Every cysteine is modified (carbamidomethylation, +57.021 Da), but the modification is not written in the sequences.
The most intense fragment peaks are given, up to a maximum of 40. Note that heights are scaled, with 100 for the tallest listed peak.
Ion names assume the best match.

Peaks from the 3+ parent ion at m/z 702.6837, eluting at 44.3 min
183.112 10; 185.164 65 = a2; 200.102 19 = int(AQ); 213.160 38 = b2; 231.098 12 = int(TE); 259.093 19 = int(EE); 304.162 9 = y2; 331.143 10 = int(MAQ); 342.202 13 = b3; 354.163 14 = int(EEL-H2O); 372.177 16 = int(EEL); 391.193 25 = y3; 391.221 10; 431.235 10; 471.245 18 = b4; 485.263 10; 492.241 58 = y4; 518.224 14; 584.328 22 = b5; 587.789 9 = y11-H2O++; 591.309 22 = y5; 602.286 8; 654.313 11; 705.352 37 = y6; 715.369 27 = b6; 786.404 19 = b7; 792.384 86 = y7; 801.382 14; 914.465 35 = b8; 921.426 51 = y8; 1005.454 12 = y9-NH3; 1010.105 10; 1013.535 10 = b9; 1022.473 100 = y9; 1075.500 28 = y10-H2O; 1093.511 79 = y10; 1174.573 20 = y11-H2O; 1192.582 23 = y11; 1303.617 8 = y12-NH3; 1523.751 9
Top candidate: LVEELMAQVATESNVTSER [almost certain]
Modifications: none
Molecular formula: C87H148N24O34S
Monoisotopic mass: 2105.0310 Da
Mass error: -0.8 ppm
Cleavages seen: 16 of 18
Species: Chaetomium thermophilum
Precursor neutral mass: 2105.029 Da
Residues the ladder does not order: L1-V2, E18-R19

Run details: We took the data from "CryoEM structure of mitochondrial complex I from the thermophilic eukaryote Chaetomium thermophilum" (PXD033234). Sample from Thermochaetoides thermophila. Recorded for this sample: material: purified mitochondrial complex I. Enzyme used for proteolysis: trypsin. Instrument = Orbitrap Fusion Lumos; fragmentation = HCD.